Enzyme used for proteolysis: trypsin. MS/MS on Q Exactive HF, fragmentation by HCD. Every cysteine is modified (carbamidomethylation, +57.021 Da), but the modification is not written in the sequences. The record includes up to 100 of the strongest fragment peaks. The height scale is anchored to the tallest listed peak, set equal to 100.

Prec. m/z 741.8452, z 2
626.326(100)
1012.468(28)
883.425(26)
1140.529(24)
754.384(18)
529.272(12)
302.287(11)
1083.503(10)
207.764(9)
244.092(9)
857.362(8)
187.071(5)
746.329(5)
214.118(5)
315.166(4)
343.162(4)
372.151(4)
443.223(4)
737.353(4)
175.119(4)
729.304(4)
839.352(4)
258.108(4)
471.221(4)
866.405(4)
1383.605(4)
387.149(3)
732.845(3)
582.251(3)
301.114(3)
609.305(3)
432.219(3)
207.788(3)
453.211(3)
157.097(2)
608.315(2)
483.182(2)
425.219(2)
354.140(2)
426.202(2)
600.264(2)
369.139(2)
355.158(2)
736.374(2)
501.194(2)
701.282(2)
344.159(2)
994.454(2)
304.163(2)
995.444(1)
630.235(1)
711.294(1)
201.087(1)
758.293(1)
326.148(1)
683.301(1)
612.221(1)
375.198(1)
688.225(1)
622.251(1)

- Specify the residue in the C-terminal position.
  R, that is, arginine.

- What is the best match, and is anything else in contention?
  VGGEGAEEQPPGAER, 0.99

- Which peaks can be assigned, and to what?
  [(175.119, "y1"), (304.163, "y2"), (375.198, "y3"), (432.219, "y4"), (529.272, "y5"), (626.326, "y6"), (754.384, "y7"), (883.425, "y8"), (1012.468, "y9"), (1083.503, "y10"), (1140.529, "y11"), (1383.605, "y14"), (157.097, "b2"), (214.118, "b3"), (343.162, "b4"), (471.221, "b6"), (600.264, "b7"), (729.304, "b8"), (857.362, "b9"), (608.315, "y6-18"), (609.305, "y6-17"), (736.374, "y7-18"), (737.353, "y7-17"), (866.405, "y8-17"), (994.454, "y9-18"), (995.444, "y9-17"), (683.301, "y14-18^2"), (453.211, "b6-18"), (582.251, "b7-18"), (711.294, "b8-18"), (839.352, "b9-18"), (315.166, "a4"), (443.223, "a6"), (732.845, "p-18^2"), (187.071, "int(GE)"), (201.087, "int(AE)"), (244.092, "int(GGE)"), (258.108, "int(EQ)"), (301.114, "int(GGEG)"), (355.158, "int(EQP)"), (369.139, "int(EEQ-18)"), (387.149, "int(EEQ)")]

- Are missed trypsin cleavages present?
  There are none.

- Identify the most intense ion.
  m/z 626.326 is labelled y6, which refers to the last 6 residues (PPGAER), charge 1+.